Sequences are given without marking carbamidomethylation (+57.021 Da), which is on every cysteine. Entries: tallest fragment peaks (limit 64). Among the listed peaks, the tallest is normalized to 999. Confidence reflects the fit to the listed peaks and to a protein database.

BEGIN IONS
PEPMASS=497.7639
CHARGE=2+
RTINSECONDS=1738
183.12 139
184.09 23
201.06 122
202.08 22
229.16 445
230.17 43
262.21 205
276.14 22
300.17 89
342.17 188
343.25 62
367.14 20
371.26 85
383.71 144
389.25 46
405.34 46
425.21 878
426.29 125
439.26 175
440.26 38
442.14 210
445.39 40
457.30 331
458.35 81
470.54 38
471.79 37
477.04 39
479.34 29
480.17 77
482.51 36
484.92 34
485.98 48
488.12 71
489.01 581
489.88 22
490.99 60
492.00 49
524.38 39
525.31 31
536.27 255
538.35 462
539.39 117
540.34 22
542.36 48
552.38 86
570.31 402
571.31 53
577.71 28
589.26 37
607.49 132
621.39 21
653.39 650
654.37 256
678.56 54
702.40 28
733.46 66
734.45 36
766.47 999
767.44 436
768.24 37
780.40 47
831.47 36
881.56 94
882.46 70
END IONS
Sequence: LDLDIYSR
Estimated probability: 99%
Not ruled out: none close
PTMs: none
Formula: C44H71N11O15
Calculated mass: 993.5131 Da
Precursor error: +0.1 ppm
Bond coverage: 6 of 7
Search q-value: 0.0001
Neutral mass: 993.513 Da
Fragment ions: 766.47 [y_6], 425.21 [y_3], 653.39 [y_5], 489.01 [p-H2O 2+], 538.35 [y_4], 229.16 [b_2], 767.44 [y_6 isotope], 570.31 [b_5], 457.30 [b_4], 654.37 [y_5 isotope], 262.21 [y_2], 342.17 [b_3], 439.26 [b_4-H2O], 383.71 [y_6 2+], 426.29 [y_3 isotope], 201.06 [a_2], 539.39 [y_4 isotope], 881.56 [y_7], 552.38 [b_5-H2O], 458.35 [b_4 isotope], 733.46 [b_6], 571.31 [b_5 isotope], 542.36 [a_5], 440.26 [b_4-H2O isotope], 734.45 [b_6 isotope]

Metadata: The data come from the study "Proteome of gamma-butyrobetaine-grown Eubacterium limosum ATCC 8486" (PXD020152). This one is from Eubacterium limosum. Sample conditions: strain: ATCC 8486; genome: CP019962.1; material: cells; treatment: gamma-butyrobetaine as growth substrate; dose: 50 mM; medium: defined anaerobic low salt medium. The digesting enzyme was trypsin. Data acquired on Orbitrap Fusion. Fragments were measured at unit resolution, so match them within 0.5 m/z.